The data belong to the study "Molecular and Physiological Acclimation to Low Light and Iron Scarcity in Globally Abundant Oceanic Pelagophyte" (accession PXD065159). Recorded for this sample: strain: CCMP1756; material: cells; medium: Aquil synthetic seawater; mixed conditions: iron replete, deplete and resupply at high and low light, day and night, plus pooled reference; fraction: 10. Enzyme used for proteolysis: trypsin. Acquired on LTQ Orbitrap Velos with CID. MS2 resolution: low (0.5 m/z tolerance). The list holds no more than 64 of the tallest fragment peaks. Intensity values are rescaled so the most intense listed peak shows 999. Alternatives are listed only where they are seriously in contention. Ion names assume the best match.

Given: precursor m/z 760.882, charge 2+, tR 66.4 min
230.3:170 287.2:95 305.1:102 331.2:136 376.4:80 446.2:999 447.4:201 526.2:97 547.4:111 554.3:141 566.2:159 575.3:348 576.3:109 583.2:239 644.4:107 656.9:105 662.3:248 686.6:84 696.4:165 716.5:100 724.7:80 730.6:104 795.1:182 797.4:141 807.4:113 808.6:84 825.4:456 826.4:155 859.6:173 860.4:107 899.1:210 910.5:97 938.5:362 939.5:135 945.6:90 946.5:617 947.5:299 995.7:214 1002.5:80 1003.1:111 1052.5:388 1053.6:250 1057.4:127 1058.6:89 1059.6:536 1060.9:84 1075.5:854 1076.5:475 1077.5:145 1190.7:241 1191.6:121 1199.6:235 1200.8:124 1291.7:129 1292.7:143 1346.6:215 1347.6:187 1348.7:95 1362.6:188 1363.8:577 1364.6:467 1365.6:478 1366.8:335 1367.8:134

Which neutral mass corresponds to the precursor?
1519.749 Da, calculated as (m/z − 1.00728) × 2.

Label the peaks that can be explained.
526.2 y4, 583.2 y5, 696.4 y6, 859.6 y7, 946.5 y8, 1075.5 y9, 331.2 b1, 446.2 b2, 575.3 b3, 662.3 b4, 825.4 b5, 938.5 b6, 1052.5 b8, 1199.6 b9, 1346.6 b10, 644.4 b4-H2O, 807.4 b5-H2O, 547.4 a3, 797.4 a5, 910.5 a6, 447.4 b2 iso1, 576.3 b3 iso1, 826.4 b5 iso1, 860.4 y7 iso1, 939.5 b6 iso1, 947.5 y8 iso1, 1053.6 b8 iso1, 1076.5 y9 iso1, 1200.8 b9 iso1, 1347.6 b10 iso1

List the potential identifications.
1. [TMT6plex]-TDESYLGGFFR	confident, 99%

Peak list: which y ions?
y4, y5, y6, y7, y8 and y9.

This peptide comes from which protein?
Uncharacterized protein (PCAL00307_LOCUS7538, A0A6S8TIK0), residues 135 to 145 (not unique: other genes encoding it, 1).

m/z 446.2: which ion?
Assignment for m/z 446.2: b2, i.e. the first 2 residues (TD), charge 1+.

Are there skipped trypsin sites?
Count: 0.